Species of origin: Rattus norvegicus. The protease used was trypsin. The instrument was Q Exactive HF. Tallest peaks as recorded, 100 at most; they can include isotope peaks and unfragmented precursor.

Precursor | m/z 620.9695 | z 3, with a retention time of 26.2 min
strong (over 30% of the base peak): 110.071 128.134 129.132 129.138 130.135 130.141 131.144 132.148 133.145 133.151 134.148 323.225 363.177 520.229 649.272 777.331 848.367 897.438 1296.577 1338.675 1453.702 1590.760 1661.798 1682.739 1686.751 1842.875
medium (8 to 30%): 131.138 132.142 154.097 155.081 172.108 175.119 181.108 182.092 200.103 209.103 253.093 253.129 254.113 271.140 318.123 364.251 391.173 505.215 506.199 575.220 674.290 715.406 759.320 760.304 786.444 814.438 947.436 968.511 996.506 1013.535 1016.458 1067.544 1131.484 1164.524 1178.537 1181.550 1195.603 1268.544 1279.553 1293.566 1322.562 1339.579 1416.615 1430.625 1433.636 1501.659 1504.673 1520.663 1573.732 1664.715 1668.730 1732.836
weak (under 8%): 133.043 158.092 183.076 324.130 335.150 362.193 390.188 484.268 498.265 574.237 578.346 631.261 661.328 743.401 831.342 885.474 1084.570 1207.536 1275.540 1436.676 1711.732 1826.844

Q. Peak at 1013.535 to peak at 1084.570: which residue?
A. The peaks are 71.035 apart, matching alanine (A) with residue mass 71.037.

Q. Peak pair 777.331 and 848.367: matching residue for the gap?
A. Difference 71.036, in line with alanine (A) (residue mass 71.037).

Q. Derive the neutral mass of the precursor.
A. Multiplying (m/z − 1.00728) by 3 gives a neutral mass of 1859.887 Da.

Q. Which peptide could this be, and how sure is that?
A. (+304.21)-QAAHDSVAQEGQC(+57.02)R
Estimated probability: 99%
Alternatives: -

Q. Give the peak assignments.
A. imm(H) = 110.071 | reporter = 128.134 | reporter = 129.132 | reporter = 129.138 | reporter = 130.135 | reporter = 130.141 | reporter = 131.138 | reporter = 131.144 | reporter = 132.142 | reporter = 132.148 | imm(C(cam)) = 133.043 | reporter = 133.145 | reporter = 133.151 | reporter = 134.148 | y(1)-17 = 158.092 | y(1) = 175.119 | y(2)-17 = 318.123 | AHD internal = 324.130 | y(2) = 335.150 | b(7)-18^2 = 498.265 | y(4) = 520.229 | y(5)-18 = 631.261 | y(5) = 649.272 | y(6)-18 = 759.320 | y(6)-17 = 760.304 | y(6) = 777.331 | y(7)-17 = 831.342 | y(7) = 848.367 | b(6)-17 = 897.438 | y(8) = 947.436 | b(7)-17 = 996.506 | b(7) = 1013.535 | y(9)-18 = 1016.458 | b(8)-17 = 1067.544 | b(8) = 1084.570 | y(10)-18 = 1131.484 | b(9)-17 = 1195.603 | y(11)-18 = 1268.544 | y(12)-18 = 1339.579

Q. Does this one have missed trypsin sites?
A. Missed sites: 0.

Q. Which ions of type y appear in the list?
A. y1, y2, y4, y5, y6, y7 and y8.